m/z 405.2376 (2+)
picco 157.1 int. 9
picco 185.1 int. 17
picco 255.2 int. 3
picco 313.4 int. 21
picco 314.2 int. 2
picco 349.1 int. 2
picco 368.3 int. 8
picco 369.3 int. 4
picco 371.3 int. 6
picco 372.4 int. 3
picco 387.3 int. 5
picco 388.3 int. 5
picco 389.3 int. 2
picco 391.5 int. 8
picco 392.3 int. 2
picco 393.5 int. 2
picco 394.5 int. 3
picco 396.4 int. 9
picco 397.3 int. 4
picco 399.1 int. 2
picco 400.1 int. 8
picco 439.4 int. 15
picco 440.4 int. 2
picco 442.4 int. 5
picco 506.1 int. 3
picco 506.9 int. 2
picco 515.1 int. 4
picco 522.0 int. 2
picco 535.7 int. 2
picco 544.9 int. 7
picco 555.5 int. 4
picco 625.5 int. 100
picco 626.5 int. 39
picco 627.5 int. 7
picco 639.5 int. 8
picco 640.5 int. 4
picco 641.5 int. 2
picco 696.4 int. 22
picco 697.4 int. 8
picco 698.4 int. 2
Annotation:
255.2,y2
368.3,y3
439.4,y4
625.5,y5
313.4,y5++
696.4,y6
185.1,b2
371.3,b3
442.4,b4
555.5,b5
157.1,a2
396.4,parent-H2O++
440.4,y4 13C
626.5,y5 13C
697.4,y6 13C
Interpretation: LAWALVH - 99%
PTMs: none; Chemical formula: C40H60N10O8; Calculated mass: 808.4596 Da; Precursor error: +1.3 ppm; Intensity explained: 74%; Bonds covered: 5 of 6; Observed mass: 808.461 Da; Stretches of unproven order: V6-H7

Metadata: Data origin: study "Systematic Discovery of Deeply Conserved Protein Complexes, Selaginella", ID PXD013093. organism=Selaginella moellendorffii. Sample conditions: run type: fraction series; material: green tissue; extract: native protein extract, size exclusion chromatography; fraction: SEC fraction 23. Peptides were produced with trypsin as the protease. The spectra were recorded on Orbitrap Fusion Lumos. Fragment m/z values are accurate only to about 0.5.